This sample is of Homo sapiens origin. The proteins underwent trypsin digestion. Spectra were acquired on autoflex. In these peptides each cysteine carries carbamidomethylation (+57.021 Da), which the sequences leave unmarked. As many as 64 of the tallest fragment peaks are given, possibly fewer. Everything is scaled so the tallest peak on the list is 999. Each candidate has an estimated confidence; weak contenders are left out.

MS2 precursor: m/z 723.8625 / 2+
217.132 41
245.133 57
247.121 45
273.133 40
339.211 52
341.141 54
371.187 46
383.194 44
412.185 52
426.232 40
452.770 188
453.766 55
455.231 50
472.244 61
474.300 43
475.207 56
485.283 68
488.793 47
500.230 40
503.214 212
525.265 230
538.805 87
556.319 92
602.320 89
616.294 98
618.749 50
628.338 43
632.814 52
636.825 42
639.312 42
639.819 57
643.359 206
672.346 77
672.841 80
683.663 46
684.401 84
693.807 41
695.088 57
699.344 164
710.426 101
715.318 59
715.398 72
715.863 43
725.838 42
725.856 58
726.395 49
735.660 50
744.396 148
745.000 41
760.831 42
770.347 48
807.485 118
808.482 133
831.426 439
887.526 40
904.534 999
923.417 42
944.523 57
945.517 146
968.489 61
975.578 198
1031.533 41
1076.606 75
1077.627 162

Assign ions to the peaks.
485.283 -> y5 | 556.319 -> y6 +A | 643.359 -> y7 +S | 744.396 -> y8 +T | 831.426 -> y9 +S | 944.523 -> y10 +I | 245.133 -> b2 +LM | 503.214 -> b4 +EE | 616.294 -> b5 +I | 726.395 -> y8-H2O

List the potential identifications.
1. LMEEISTSAAPAAR [99%]

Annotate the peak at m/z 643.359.
m/z 643.359 is due to y7, that is, the last 7 residues (SAAPAAR), charge 1+.

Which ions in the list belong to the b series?
b2, b4 and b5.

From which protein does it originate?
E1A-binding protein p400 (EP400, Q96L91), residues 1439 to 1452.

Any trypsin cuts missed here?
No missed cleavages.